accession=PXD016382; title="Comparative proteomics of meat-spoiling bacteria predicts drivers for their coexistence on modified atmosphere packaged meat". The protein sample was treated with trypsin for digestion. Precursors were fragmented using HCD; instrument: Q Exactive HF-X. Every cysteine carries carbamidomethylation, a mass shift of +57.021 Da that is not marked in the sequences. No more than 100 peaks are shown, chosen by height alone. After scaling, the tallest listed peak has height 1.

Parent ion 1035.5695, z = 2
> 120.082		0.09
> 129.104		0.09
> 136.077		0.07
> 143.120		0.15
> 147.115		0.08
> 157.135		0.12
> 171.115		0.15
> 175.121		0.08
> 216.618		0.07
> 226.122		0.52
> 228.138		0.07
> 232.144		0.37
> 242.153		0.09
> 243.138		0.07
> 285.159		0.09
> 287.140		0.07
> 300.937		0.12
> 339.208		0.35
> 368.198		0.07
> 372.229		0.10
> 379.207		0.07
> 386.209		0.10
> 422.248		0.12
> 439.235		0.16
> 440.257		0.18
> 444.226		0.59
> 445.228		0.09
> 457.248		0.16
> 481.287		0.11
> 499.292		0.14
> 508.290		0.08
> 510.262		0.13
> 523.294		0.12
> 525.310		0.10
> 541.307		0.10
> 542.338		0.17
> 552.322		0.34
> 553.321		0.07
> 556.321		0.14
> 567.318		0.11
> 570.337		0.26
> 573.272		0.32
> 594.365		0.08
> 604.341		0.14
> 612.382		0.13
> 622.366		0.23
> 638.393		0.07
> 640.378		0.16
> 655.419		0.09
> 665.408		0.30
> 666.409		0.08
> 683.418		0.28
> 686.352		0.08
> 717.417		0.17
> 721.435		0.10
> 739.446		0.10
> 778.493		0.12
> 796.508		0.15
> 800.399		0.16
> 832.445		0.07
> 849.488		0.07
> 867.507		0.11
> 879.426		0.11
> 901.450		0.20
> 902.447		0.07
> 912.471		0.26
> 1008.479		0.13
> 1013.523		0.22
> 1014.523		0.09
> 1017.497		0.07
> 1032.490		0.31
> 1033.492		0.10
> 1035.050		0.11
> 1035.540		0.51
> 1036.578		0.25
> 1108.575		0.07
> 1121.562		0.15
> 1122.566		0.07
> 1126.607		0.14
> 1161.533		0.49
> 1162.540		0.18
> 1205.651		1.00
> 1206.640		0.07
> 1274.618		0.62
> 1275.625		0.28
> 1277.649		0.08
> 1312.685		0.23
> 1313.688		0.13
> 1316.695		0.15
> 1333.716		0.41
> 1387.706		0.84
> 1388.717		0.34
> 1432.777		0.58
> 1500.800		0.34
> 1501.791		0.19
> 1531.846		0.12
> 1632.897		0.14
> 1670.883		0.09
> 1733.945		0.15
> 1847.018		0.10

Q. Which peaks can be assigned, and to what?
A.
157.135: a2
175.121: y1
228.138: internal IGG
232.144: y2
242.153: b3
439.235: b6-H2O
444.226: y4
445.228: y4 13C
457.248: b6
542.338: a7
552.322: b7-H2O
553.321: b7-H2O 13C
570.337: b7
573.272: y5
655.419: a8
665.408: b8-H2O
666.409: b8-H2O 13C
683.418: b8
686.352: y6
778.493: b9-H2O
796.508: b9
800.399: y7
901.450: y8
902.447: y8 13C
1032.490: y9
1033.492: y9 13C
1161.533: y10
1162.540: y10 13C
1274.618: y11
1275.625: y11 13C
1387.706: y12
1388.717: y12 13C
1500.800: y13
1501.791: y13 13C
1670.883: y15

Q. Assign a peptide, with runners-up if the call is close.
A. AIGGTGLIIIEMTNIEPDGR [very high]
Probable co-eluting peptide: ELGIDMVWLTPMQPSPQK (2+, m/z 1035.54): y1 147.115, b2 243.138, y3 372.229, y8 912.471, y9 1013.523, y10 1126.607, y11 1312.685